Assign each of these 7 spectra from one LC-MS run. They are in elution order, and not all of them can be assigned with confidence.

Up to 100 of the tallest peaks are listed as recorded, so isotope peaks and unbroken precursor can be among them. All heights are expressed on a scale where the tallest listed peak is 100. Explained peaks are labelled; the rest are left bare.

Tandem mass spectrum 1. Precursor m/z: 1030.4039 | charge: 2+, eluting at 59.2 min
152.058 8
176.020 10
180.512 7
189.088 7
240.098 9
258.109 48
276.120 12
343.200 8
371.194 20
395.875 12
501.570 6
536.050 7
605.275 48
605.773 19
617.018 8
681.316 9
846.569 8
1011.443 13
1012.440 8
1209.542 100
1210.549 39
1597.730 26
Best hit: unassigned

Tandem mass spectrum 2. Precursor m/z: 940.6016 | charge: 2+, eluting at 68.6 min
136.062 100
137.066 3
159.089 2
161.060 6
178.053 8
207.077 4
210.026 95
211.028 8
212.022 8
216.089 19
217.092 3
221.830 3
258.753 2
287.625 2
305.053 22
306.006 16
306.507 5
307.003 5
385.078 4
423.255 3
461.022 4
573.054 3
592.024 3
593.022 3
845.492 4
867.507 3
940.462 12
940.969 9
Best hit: no confident match

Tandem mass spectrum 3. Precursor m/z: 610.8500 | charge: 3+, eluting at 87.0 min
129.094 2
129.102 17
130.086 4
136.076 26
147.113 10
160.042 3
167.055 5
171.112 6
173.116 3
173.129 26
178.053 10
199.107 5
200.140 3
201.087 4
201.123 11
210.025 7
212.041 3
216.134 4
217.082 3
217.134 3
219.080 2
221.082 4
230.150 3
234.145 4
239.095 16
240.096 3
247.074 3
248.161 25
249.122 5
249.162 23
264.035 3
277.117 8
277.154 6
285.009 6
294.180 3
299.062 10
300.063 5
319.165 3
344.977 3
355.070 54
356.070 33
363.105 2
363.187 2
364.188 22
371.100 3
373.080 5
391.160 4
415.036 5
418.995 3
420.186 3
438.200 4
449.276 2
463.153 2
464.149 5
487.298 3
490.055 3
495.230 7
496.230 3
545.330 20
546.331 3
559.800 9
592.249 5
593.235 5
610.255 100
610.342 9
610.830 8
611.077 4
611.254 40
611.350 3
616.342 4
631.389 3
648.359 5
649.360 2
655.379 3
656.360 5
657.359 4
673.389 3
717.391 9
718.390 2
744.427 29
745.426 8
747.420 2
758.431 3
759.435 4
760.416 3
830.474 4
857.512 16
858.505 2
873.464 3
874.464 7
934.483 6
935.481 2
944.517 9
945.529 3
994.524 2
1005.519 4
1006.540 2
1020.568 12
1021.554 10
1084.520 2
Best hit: unassigned
A peptide near this m/z would explain some peaks: SLYIAQPTISK/2 at m/z 610.85, with y1 147.113, b2 201.123, y2 234.145, b3 364.188, y5 545.330, y6 673.389, y7 744.427, y8 857.512, b8 874.464, y9 1020.568

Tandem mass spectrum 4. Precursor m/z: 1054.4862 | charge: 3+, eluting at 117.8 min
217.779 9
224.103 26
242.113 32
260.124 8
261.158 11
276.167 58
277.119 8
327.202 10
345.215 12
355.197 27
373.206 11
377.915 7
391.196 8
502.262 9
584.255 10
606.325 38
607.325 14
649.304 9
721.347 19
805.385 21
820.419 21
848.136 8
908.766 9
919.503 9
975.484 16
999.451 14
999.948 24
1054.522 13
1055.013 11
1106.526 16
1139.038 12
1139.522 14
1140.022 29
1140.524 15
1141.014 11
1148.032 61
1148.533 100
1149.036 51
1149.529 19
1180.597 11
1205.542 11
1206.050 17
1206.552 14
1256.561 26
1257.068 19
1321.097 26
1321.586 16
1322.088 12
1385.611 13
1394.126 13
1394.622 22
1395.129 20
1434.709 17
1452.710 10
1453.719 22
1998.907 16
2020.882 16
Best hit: unidentified
A peptide near this m/z would explain some peaks: ATSLFETDPSISNNDDSGQFNVVDSKDTR/3 at m/z 1053.82, with b3 260.124, y2 276.167, b4 373.206, y3 391.196, y5 606.325, y6 721.347, y7 820.419, y10 1180.597, y13 1452.710

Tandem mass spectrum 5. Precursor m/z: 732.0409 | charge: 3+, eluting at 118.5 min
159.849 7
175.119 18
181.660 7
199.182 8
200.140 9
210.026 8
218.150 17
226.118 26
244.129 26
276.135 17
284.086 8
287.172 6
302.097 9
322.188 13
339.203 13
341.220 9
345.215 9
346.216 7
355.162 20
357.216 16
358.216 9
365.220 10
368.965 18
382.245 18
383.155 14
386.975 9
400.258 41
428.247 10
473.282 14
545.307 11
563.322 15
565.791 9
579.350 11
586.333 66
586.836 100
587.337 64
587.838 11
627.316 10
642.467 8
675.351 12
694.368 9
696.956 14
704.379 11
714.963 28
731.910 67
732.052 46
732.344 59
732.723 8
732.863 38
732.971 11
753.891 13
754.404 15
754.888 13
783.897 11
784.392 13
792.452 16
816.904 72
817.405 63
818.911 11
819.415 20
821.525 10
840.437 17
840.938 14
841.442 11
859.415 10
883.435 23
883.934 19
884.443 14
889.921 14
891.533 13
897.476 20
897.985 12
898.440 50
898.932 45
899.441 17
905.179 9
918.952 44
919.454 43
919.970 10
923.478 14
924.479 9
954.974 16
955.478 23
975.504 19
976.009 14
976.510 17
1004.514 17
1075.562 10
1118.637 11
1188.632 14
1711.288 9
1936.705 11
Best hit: no confident match

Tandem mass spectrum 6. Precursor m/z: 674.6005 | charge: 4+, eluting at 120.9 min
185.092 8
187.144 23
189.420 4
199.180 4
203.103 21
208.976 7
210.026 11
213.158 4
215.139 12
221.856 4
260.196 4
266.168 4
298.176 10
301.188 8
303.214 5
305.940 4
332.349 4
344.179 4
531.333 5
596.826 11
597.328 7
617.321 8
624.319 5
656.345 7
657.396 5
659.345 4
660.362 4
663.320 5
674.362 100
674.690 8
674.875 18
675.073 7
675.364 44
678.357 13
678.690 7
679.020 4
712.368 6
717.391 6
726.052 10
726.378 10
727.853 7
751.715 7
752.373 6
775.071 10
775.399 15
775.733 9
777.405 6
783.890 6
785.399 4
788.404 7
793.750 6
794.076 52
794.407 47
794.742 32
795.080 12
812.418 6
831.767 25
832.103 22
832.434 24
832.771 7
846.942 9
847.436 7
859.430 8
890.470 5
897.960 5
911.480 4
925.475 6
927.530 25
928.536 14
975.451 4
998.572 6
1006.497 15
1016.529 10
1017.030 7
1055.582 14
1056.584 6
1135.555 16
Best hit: unidentified

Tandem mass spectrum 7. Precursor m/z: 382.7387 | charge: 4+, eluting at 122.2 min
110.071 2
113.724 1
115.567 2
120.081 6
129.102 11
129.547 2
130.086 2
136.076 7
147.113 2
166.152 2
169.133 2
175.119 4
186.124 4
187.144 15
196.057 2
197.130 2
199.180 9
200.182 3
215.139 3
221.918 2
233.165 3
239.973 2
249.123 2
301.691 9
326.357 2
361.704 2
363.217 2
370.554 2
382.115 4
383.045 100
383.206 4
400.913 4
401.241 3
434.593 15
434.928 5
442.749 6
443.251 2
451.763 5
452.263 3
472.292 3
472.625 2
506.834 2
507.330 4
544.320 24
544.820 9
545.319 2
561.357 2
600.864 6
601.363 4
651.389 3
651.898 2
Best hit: unidentified

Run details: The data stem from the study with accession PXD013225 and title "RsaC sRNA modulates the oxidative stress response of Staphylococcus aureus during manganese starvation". This one is from Staphylococcus aureus. Experimental condition: material: cytoplasmic proteins; method: label-free nanoLC-MS/MS. Enzyme: trypsin.